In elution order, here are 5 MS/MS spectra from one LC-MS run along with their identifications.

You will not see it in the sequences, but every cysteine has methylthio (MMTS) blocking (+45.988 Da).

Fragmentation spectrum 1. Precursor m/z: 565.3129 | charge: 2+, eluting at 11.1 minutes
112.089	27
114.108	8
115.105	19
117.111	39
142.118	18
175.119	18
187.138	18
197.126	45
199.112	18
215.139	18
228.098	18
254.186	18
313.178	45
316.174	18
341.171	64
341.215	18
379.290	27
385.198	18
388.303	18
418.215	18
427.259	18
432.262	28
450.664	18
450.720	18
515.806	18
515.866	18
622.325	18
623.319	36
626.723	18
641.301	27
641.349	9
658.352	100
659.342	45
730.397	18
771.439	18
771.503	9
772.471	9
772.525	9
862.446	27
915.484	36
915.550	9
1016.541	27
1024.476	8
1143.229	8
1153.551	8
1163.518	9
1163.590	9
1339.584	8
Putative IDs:
1. LTGSIPESLGR: almost certain, 99%
Error: -2.3 ppm; Matched intensity: 30%
Identified fragments: immonium R-NH3 at 112.089, y1+ at 175.119, b2-H2O+ at 197.126, b2+ at 215.139, y4+ at 432.262, y6+ at 658.352, y7+ at 771.439, y9+ at 915.484, y10+ at 1016.541

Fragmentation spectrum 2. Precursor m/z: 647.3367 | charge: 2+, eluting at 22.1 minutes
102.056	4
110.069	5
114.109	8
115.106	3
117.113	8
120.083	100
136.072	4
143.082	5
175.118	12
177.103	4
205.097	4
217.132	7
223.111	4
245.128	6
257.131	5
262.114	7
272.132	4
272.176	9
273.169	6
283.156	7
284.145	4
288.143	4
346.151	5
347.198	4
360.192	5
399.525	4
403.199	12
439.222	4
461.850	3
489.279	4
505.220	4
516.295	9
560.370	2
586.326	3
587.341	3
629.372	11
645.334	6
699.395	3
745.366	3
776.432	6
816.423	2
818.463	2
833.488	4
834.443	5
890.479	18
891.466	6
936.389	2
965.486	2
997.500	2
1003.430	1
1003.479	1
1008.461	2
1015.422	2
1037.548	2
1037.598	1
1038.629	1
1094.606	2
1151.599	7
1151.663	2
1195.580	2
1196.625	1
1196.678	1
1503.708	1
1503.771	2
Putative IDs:
1. AAGGFGGFIINNR: almost certain, 99%
Error: -2.9 ppm; Matched intensity: 58%
Identified fragments: immonium F at 120.083, b2+ at 143.082, y1+ at 175.118, int(GF-CO) at 177.103, int(GF) at 205.097, b4+ at 257.131, int(GGF) at 262.114, y2-NH3+ at 272.132, y3+ at 403.199, y4+ at 516.295, y5+ at 629.372, y6+ at 776.432, y7-NH3+ at 816.423, y7+ at 833.488, y8+ at 890.479, b10+ at 891.466, y9+ at 1037.548, y10+ at 1094.606, y11+ at 1151.599

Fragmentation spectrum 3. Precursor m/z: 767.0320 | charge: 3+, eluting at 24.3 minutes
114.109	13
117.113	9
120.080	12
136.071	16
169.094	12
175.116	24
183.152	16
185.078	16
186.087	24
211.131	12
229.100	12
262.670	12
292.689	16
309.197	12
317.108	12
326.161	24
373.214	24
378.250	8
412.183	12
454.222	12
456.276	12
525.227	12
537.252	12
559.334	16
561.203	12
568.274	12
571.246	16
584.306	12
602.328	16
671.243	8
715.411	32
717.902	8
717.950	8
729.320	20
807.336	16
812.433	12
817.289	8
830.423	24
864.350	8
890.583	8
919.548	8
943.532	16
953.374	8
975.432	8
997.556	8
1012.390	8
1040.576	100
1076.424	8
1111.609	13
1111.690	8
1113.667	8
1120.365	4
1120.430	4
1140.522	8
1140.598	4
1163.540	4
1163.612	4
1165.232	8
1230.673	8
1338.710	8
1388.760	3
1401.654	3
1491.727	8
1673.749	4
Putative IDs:
1. ANCPVSGGDNNLAPLDIQTPTR: highly likely, 90%
Error: +0.4 ppm; Matched intensity: 39%
Identified fragments: y1+ at 175.116, b2+ at 186.087, int(SGGD) at 317.108, y3+ at 373.214, y5-H2O+ at 584.306, y5+ at 602.328, y6+ at 715.411, y13-H2O++ at 717.902, y7-H2O+ at 812.433, y7+ at 830.423, y8+ at 943.532, y9+ at 1040.576, y10+ at 1111.609, y12+ at 1338.710

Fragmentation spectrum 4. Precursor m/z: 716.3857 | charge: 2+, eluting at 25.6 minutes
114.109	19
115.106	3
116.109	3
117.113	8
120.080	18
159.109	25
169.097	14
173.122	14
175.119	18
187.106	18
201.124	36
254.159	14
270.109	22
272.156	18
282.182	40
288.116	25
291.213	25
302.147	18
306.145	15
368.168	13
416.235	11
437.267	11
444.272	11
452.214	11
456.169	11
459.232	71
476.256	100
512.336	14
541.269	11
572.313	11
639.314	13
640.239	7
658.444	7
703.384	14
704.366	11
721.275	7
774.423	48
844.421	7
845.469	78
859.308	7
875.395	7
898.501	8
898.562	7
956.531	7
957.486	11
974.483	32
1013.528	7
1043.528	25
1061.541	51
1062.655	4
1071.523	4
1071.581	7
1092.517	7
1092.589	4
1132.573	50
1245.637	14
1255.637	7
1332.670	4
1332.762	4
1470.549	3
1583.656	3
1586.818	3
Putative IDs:
1. VSLASEAANLPGFR: almost certain, 99%
Error: +3.5 ppm; Matched intensity: 70%
Identified fragments: immonium F at 120.080, a2+ at 159.109, b2-H2O+ at 169.097, y1+ at 175.119, b2+ at 187.106, int(SL) at 201.124, int(ASE-H2O) at 270.109, int(SLA) at 272.156, b3-H2O+ at 282.182, int(ASE) at 288.116, int(PGF) at 302.147, y4-NH3+ at 459.232, y4+ at 476.256, y5-NH3+ at 572.313, y6+ at 703.384, y7+ at 774.423, y8+ at 845.469, b10+ at 956.531, y9-NH3+ at 957.486, y9+ at 974.483, y10-H2O+ at 1043.528, y10+ at 1061.541, b12-H2O+ at 1092.589, y11+ at 1132.573, y12+ at 1245.637, y13+ at 1332.670

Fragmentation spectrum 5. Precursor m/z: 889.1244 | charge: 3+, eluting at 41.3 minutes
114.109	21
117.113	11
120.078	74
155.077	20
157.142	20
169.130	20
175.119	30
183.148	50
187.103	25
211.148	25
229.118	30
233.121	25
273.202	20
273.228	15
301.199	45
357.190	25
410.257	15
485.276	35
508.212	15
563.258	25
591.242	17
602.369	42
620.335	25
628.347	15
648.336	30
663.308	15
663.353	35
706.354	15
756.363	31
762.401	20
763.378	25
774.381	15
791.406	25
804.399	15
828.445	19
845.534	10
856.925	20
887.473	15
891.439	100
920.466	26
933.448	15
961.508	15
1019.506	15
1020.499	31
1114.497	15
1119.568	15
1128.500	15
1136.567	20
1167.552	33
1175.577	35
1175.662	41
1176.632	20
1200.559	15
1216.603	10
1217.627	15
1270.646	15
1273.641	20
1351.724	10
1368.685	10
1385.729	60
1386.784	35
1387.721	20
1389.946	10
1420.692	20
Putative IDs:
1. VSSVGFGASPLGSVFGPVSESDAVASVR: highly likely, 90%
Error: +4.4 ppm; Matched intensity: 20%
Identified fragments: immonium F at 120.078, y1+ at 175.119, b2+ at 187.103, y6+ at 602.369, b9-H2O+ at 774.381, y8+ at 804.399, y9+ at 933.448, y10+ at 1020.499, y11+ at 1119.568, y12+ at 1216.603, y13+ at 1273.641, y14+ at 1420.692

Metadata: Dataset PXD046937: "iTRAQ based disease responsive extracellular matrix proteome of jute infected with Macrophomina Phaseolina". The biological source of the sample is Corchorus olitorius. Conditions of this sample: run type: fraction series; material: seedling extracellular matrix; extract: CaCl2-extracted cell wall proteins; itraq mix: uninfected control (114), Macrophomina phaseolina infected 24 h (115), 48 h (116), 96 h (117); fraction: SCX fraction 8. Proteolysis was carried out with trypsin. MS/MS acquired on TripleTOF 6600.